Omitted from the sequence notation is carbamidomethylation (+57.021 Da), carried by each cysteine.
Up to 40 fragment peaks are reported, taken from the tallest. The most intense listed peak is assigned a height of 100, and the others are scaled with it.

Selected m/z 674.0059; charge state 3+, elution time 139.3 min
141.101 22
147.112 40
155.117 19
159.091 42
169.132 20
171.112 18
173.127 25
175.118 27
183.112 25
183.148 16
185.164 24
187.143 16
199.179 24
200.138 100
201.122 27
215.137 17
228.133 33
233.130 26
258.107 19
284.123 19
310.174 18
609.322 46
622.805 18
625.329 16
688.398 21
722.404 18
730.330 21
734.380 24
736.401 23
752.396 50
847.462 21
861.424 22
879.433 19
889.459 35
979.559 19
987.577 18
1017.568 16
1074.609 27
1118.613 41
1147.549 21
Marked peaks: 147.112 [y1 +K], 310.174 [y2 +Y], 752.396 [y6], 879.433 [b8], 861.424 [b8-H2O]
Best hit: EPAHLMSLFGGQPM[+15.9949]VVYK
Probability correct: 0.60

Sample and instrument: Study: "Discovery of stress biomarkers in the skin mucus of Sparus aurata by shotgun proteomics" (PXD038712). The sample was taken from Sparus aurata. Sample details: material: skin mucus; treatment: hypoxia. Digestion protease: trypsin. Mass spectrometer: Q Exactive.